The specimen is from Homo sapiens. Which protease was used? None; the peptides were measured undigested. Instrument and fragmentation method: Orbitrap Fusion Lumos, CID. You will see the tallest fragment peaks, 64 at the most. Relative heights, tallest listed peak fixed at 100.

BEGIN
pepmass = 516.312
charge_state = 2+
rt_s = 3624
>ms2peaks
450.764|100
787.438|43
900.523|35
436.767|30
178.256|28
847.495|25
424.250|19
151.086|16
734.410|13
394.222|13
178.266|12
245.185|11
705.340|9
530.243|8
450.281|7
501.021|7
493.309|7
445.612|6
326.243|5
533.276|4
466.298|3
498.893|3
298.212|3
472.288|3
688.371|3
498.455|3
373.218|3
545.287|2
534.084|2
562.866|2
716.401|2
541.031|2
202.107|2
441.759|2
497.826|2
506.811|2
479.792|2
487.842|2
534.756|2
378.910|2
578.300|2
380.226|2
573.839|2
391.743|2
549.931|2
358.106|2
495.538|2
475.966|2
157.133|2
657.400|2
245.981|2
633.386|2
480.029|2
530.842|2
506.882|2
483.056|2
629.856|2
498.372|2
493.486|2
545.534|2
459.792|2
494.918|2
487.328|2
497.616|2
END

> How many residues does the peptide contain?
Number of residues: 9.

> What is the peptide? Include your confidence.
{"ALLDKM[Oxidation]VLL": "99%"}

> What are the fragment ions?
a(2) (157.133), y(2) (245.185), b(3) (298.212), y(3)-H2O (326.243), b(7)^2 (394.222), y(7)^2 (424.250), b(8)-H2O^2 (441.759), b(8)^2 (450.764), b(6) (688.371), y(6)-H2O (716.401), y(6) (734.410), b(7) (787.438), y(7) (847.495), b(8) (900.523)

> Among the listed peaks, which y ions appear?
y2, y6 and y7.

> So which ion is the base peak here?
The signal at m/z 450.764 corresponds to b(8)^2, namely the first 8 residues (ALLDKMVL), charge 2+.